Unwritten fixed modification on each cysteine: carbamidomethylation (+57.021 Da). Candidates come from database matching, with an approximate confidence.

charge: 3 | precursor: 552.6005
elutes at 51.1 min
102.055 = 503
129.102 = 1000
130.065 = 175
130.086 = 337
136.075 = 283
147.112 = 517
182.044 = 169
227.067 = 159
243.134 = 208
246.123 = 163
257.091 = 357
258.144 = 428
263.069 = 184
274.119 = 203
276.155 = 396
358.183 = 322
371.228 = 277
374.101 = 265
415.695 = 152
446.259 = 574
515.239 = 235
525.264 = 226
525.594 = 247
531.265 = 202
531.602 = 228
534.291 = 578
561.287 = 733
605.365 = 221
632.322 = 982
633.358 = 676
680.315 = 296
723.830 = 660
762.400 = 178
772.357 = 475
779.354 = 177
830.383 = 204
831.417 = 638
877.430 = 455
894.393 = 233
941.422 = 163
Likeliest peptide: KLEYVEDM[Oxidation]ADGIEK, 99%
Modified residues: oxidation on M8 | Formula: C71H114N16O27S | Calculated monoisotopic mass: 1654.7760 Da | Mass error: +2.2 ppm | Share of listed intensity explained: 66% | Bonds covered: 10 of 13 | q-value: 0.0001 | Residues whose order the peaks leave open: K1-E3, G11-I12
Assigned peaks:
147.112 → y1 +K
276.155 → y2 +E
446.259 → y4 +GI
561.287 → y5 +D
632.322 → y6 +A
779.354 → y7 +M[Oxidation]
894.393 → y8 +D
371.228 → b3 +KLE
534.291 → b4 +Y
633.358 → b5 +V
762.400 → b6 +E
877.430 → b7 +D
129.102 → y1-H2O
130.086 → y1-NH3
258.144 → y2-H2O
830.383 → y8-CH4SO
605.365 → a5
531.265 → prec-CH4SO^3
243.134 → int LE
263.069 → int DM[Oxidation]
102.055 → immonium E
136.075 → immonium Y
531.602 → prec-CH4SO^3 isotope

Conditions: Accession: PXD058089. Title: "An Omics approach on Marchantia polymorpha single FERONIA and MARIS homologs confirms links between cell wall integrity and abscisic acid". The sample was taken from Marchantia polymorpha. Sample conditions: run type: fraction series; material: thallus with rhizoids; pooled conditions: Tak-1, Tak-2, Mpfer-1, Mpmri-1; extract: strong cation exchange fractionation; fraction: SCX fraction 6. The protease here was trypsin. MS2 spectra: HCD, acquired on Q Exactive Plus.